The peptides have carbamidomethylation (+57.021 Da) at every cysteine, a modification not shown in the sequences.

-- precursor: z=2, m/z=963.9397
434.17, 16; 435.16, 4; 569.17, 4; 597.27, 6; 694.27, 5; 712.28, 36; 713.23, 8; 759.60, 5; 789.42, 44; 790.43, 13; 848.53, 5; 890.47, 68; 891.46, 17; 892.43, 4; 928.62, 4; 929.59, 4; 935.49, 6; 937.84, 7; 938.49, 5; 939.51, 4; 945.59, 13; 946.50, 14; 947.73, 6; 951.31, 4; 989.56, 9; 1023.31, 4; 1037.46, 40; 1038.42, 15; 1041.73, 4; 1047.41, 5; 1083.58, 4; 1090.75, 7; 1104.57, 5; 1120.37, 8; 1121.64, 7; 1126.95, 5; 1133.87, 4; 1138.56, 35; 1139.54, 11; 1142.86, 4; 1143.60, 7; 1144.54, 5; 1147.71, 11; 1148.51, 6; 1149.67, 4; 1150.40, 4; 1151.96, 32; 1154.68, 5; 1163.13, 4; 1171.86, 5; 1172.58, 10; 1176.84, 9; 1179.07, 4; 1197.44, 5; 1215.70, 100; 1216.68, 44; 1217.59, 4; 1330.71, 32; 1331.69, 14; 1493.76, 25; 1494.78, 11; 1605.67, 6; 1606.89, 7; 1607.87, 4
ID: CCIYDPEVTPEQIFR
Confidence: 0.99
Alternatives: none close
PTMs: only the fixed ones | Theoretical neutral mass: 1925.8652 Da | Mass error: -0.2 ppm | Share of listed intensity explained: 71% | Protein: UDP-glucose 6-dehydrogenase (CHLRE_06g278185v5, A8J914) | Protein's organism: Chlamydomonas reinhardtii | Order not shown by the fragments: P6-E7, P10-I13, F14-R15
Annotated peaks:
y6 789.42
y7 890.47
y8 989.56
y10 1215.70
y11 1330.71
y12 1493.76
y13 1606.89
b3 434.17
b4 597.27
b5 712.28
b7 938.49
b8 1037.46
b9 1138.56
b13 1605.67
b5-H2O 694.27
b9-H2O 1120.37
a4 569.17
b5 isotope 713.23
y6 isotope 790.43
y7 isotope 891.46
b7 isotope 939.51
b8 isotope 1038.42
b9 isotope 1139.54
y10 isotope 1216.68
y11 isotope 1331.69
y12 isotope 1494.78
y13 isotope 1607.87

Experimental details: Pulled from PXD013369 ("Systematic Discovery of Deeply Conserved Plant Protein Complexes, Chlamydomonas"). This one is from Chlamydomonas reinhardtii. The sample: run type: fraction series; material: whole cells; fraction: 50. The sample was digested using trypsin. The experiment used CID for fragmentation. Low-resolution MS/MS; allow 0.5 m/z on fragment masses.